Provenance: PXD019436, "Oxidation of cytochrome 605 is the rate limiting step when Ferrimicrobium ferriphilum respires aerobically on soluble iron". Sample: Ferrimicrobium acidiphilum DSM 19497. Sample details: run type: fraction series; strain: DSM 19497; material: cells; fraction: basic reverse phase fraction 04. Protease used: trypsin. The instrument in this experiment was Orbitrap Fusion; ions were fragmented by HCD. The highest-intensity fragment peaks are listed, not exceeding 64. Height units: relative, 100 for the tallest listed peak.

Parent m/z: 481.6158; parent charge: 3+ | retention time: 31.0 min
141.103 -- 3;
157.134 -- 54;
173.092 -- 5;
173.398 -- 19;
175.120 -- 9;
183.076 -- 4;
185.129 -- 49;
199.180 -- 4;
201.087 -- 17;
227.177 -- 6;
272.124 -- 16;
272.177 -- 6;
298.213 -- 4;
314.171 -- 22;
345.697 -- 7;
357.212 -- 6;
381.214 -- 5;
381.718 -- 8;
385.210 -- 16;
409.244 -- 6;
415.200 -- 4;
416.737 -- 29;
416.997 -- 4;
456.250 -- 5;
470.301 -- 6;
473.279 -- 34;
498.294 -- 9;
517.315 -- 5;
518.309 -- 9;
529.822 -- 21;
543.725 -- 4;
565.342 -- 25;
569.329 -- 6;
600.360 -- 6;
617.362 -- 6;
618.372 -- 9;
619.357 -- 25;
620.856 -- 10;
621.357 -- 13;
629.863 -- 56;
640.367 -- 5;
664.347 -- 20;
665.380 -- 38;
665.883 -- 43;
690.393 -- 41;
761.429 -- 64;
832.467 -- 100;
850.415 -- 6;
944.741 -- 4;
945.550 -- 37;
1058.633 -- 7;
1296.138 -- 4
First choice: LAEALLAAATNTKR (confidence 0.99)
Modified residues: none
Chemical formula: C62H111N19O20
Calculated monoisotopic mass: 1441.8253 Da
Explained intensity: 86%
Backbone bonds with an ion: 11 of 13
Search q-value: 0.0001
Protein's organism: Ferrimicrobium acidiphilum
Residues whose order the peaks leave open: N11-K13
Matched peaks: 832.47 y8 | 761.43 y7 | 629.86 y12 2+ | 157.13 a2 | 185.13 b2 | 665.88 y13 2+ isotope | 690.39 y6 | 665.38 y13 2+ | 945.55 y9 | 473.28 y9 2+ | 416.74 y8 2+ | 565.34 y11 2+ | 619.36 y5 | 314.17 b3 | 529.82 y10 2+ | 201.09 AE internal | 272.12 AEA internal | 385.21 b4 | 621.36 y12-H2O 2+ isotope | 620.86 y12-H2O 2+ | 175.12 y1 | 518.31 y4 | 498.29 b5 | 1058.63 y10 | 345.70 y6 2+ | 357.21 a4 | 470.30 a5 | 227.18 LL internal | 381.21 y7 2+ | 173.09 AT internal | 199.18 LL-CO internal | 298.21 ALL internal | 183.08 AE-H2O internal